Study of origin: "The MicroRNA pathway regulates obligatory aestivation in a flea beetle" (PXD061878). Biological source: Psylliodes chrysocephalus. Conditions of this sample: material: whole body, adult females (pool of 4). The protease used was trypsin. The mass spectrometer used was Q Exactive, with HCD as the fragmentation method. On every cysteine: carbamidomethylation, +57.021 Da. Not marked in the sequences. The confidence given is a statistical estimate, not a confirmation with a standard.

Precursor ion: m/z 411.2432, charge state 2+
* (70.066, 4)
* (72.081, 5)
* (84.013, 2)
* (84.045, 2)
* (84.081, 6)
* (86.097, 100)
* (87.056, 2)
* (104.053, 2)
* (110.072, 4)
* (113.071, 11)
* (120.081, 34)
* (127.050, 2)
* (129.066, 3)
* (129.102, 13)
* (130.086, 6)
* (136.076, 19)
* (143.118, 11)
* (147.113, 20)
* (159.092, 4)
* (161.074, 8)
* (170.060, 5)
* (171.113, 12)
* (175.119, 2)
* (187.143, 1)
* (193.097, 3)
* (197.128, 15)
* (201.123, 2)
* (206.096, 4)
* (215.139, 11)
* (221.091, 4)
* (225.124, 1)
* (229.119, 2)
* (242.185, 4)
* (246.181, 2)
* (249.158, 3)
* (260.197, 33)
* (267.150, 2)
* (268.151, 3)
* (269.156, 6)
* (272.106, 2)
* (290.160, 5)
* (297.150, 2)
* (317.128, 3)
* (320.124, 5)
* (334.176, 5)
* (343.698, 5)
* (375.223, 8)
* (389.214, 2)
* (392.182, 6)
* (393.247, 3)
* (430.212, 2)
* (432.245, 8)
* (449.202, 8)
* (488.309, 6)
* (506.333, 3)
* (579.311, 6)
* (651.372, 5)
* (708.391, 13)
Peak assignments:
mz,ion
86.10,immonium L/I
260.20,y2
147.11,y1
136.08,immonium Y
708.39,y6
129.10,y1-H2O
171.11,b2
143.12,a2
375.22,y3
449.20,int. GYID
130.09,y1-NH3
488.31,y4
392.18,int. YID
84.08,immonium K-NH3
334.18,b3
651.37,y5
221.09,int. GY
242.19,y2-H2O
193.10,int. GY-CO
201.12,int. ID-CO
229.12,int. ID
Sequence: LGYIDIK
Confidence in the match: almost certain
Runners-up: none
Mods: none
Formula: C39H64N8O11
Monoisotopic mass: 820.4695 Da
Error: +2.9 ppm
Intensity explained: 61%
Bonds covered: 6 of 6